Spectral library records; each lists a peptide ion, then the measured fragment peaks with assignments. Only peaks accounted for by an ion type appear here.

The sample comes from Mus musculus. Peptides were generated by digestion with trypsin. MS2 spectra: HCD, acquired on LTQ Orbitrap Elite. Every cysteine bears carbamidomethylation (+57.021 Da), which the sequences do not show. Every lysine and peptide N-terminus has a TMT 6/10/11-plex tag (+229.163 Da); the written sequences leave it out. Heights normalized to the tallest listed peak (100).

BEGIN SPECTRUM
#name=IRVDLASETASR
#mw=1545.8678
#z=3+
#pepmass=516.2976
      M/Z    Height     label
-----------------------------
  102.055        15 immonium E
  112.087        20 immonium R-NH3
  158.093        25    y1-NH3
  175.119        59        y1
  217.082        10   int. SE
  230.170        47 cleaved tag
  245.125        23    y2-NH3
  250.180        17      b2²⁺
  262.152         9        y2
  333.188        13        y3
  343.257        12        b1
  357.230       100      b4²⁺
  434.237        33        y4
  449.294        10      b6²⁺
  482.330        24    b2-NH3
  492.807        17      b7²⁺
  557.329        30      b8²⁺
  563.281        14        y5
  581.399        12    b3-NH3
  598.848        10  b9-H2O²⁺
  599.347        14 b9-H2O²⁺ isotope
  607.855        11      b9²⁺
  608.356        11 b9²⁺ isotope
  650.312        42        y6
  696.428        54    b4-NH3
  721.349        39        y7
  834.433        36        y8
END SPECTRUM
Match confidence: very strong

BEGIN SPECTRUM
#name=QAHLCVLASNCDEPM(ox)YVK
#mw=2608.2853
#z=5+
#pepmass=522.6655
      M/Z    Height     label
-----------------------------
  102.055         9 immonium E
  110.071        13 immonium H
  133.043        24 immonium C(cam)
  136.076        51 immonium Y
  230.171        29 cleaved tag
  245.096        22 int. PM(ox)
  276.065         6   int. CD
  283.666        32      b3²⁺
  340.209        22      b4²⁺
  376.276       100        y1
  409.753         6 y5-CH4SO²⁺
  420.224        80      b5²⁺
  429.266        11        b2
  441.754        11      y5²⁺
  469.759        51      b6²⁺
  475.345        43        y2
  526.302        17      b7²⁺
  561.819         9      b8²⁺
  566.326        30        b3
  638.409        33        y3
  679.413        14        b4
  721.443         8  y4-CH4SO
  818.498         8  y5-CH4SO
END SPECTRUM
Match confidence: very strong

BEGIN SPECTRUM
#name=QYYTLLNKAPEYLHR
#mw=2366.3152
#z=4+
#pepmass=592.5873
      M/Z    Height     label
-----------------------------
  110.072        20 immonium H
  136.076        64 immonium Y
  175.119        37        y1
  230.171       100 cleaved tag
  295.153        16    y2-NH3
  358.229        27        b1
  472.306        13   int. NK
  493.302        11        a2
  521.294        42        b2
  678.887        17      y9²⁺
  684.354        28        b3
  717.369         7        y5
  735.427        16     y10²⁺
  767.396        13    b4-H2O
  785.406        30        b4
  814.417        23        y6
  898.496        10        b5
END SPECTRUM
Match confidence: very strong

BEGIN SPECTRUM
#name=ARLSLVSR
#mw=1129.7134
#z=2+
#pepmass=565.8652
      M/Z    Height     label
-----------------------------
  112.087        13 immonium R-NH3
  158.093        11    y1-NH3
  175.119        50        y1
  230.171        23 cleaved tag
  245.125        11    y2-NH3
  262.151         7        y2
  273.213         5        a1
  301.209         5        b1
  385.760         6      b5²⁺
  440.284         6    b2-NH3
  553.368         7    b3-NH3
  556.858        16 precursor-H2O²⁺
  557.352       100 precursor-NH3²⁺
  561.336         8        y5
  640.399        22    b4-NH3
  674.422        10        y6
  742.516         6        a5
  753.483        18    b5-NH3
  770.509         6        b5
  852.552         6    b6-NH3
END SPECTRUM
Match confidence: very strong